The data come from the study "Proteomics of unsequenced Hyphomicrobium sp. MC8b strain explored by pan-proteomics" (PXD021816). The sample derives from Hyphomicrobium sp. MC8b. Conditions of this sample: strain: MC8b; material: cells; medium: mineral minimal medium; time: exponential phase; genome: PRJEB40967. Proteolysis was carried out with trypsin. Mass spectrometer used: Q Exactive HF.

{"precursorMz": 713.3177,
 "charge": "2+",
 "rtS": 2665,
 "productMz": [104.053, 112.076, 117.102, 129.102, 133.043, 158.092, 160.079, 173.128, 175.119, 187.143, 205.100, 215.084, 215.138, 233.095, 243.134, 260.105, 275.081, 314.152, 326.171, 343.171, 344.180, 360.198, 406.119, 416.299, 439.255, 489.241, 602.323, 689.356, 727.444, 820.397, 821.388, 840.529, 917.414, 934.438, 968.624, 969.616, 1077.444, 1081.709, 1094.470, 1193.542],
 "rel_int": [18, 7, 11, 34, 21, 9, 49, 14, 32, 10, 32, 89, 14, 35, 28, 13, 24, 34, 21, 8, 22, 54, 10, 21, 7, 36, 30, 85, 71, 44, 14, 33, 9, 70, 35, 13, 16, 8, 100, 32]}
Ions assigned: 1094.470 (y10) | 215.084 (b2-H2O) | 689.356 (y7) | 934.438 (y9) | 360.198 (y4) | 820.397 (y8) | 489.241 (y5) | 233.095 (b2) | 314.152 (b3-H2O) | 175.119 (y1) | 1193.542 (y11) | 205.100 (a2) | 602.323 (y6) | 275.081 (int(C(+57.02)N)) | 133.043 (imm C(cam)) | 104.053 (imm M) | 1077.444 (y10-NH3) | 260.105 (int(VC(+57.02))) | 406.119 (int(C(+57.02)NM)) | 917.414 (y9-NH3) | 158.092 (y1-NH3) | 343.171 (y4-NH3)
Proposed sequence: MTVC(+57.02)NMSIEGGAR (confidence 99%)
Modifications: carbamidomethylation on C4
Formula: C55H96N18O20S3
Calculated mass: 1424.6210 Da
Precursor mass error: -0.1 ppm
Intensity explained: 66%
Bonds covered: 9 of 12
Neutral mass: 1424.621 Da
Order not fixed by the main ion series: M1-T2, G10-A12
Probably mixed in: IETIKIPVDKIR, charge 2, m/z 712.95; its peaks: 243.134 (b2) | 344.180 (b3) | 416.299 (y3) | 727.444 (y6) | 840.529 (y7) | 968.624 (y8) | 1081.709 (y9)